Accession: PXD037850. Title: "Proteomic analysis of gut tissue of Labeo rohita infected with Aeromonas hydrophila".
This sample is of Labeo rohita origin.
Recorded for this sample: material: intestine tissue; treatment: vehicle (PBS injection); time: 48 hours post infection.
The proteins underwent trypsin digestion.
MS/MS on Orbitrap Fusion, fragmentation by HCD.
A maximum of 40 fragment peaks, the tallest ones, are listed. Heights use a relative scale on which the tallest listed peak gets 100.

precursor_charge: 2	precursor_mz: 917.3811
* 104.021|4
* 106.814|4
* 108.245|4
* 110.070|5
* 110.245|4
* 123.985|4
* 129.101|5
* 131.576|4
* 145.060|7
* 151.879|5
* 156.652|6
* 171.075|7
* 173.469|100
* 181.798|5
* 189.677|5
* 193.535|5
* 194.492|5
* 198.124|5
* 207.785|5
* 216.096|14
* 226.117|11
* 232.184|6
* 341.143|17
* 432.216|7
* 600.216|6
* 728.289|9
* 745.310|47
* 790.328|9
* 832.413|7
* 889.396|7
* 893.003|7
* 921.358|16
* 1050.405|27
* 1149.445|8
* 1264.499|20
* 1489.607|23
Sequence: SGAEPQDVEMNEDEQR - very high
Monoisotopic mass: 1832.7483 Da | Mass error: -0.3 ppm | Bond coverage: 8 of 15 | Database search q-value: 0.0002 | From protein: 26S proteasome non-ATPase regulatory subunit 3 (ROHU_027124, A0A498M9B4) | Location: 19-34 | Residues whose order the peaks leave open: S1-G2, P5-Q6, D7-V8, N11-D13, E14-R16
Annotation:
b2 145.060
b3 216.096
internal PQD 341.143
y3 432.216
y12++ 745.310
y6 790.328
y7 921.358
y8 1050.405
y10 1264.499
y12 1489.607